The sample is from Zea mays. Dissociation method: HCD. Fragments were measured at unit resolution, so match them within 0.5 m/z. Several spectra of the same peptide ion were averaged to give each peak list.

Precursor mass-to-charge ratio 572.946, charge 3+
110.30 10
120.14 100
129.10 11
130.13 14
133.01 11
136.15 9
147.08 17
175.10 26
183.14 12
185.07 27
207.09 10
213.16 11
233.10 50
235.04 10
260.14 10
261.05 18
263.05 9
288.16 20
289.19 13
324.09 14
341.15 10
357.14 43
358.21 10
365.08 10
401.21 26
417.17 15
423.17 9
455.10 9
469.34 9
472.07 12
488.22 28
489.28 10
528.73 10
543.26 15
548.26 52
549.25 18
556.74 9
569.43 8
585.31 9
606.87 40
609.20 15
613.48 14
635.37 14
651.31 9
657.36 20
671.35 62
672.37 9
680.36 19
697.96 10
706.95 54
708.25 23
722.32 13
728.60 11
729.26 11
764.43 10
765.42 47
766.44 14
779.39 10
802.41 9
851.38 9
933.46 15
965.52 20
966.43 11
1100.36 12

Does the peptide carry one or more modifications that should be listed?
No.

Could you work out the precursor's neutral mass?
1715.816 Da; that is (m/z − 1.00728) times 3.

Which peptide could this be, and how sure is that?
* IFDDGGFGEVHADPIK 99%

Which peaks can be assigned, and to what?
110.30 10 none
120.14 100 Imm-F
129.10 11 y(1)-H2O
130.13 14 none
133.01 11 none
136.15 9 none
147.08 17 y(1)
175.10 26 none
183.14 12 none
185.07 27 none
207.09 10 none
213.16 11 none
233.10 50 a(2)
235.04 10 none
260.14 10 y(2)
261.05 18 b(2)
263.05 9 none
288.16 20 none
289.19 13 none
324.09 14 none
341.15 10 none
357.14 43 y(3)
358.21 10 y(3) iso1
365.08 10 none
401.21 26 none
417.17 15 none
423.17 9 none
455.10 9 none
469.34 9 none
472.07 12 none
488.22 28 none
489.28 10 none
528.73 10 none
543.26 15 y(5)
548.26 52 b(5)
549.25 18 b(5) iso1
556.74 9 y(10)^2
569.43 8 none
585.31 9 y(11)^2
606.87 40 none
609.20 15 none
613.48 14 none
635.37 14 none
651.31 9 none
657.36 20 none
671.35 62 y(13)^2
672.37 9 none
680.36 19 y(6)
697.96 10 none
706.95 54 none
708.25 23 none
722.32 13 none
728.60 11 none
729.26 11 b(14)^2 or y(14)^2
764.43 10 none
765.42 47 none
766.44 14 none
779.39 10 y(7)
802.41 9 y(15)^2
851.38 9 none
933.46 15 none
965.52 20 y(9)
966.43 11 y(9) iso1
1100.36 12 none

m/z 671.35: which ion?
The m/z 671.35 peak is y(13)^2, meaning the last 13 residues (DGGFGEVHADPIK), charge 2+.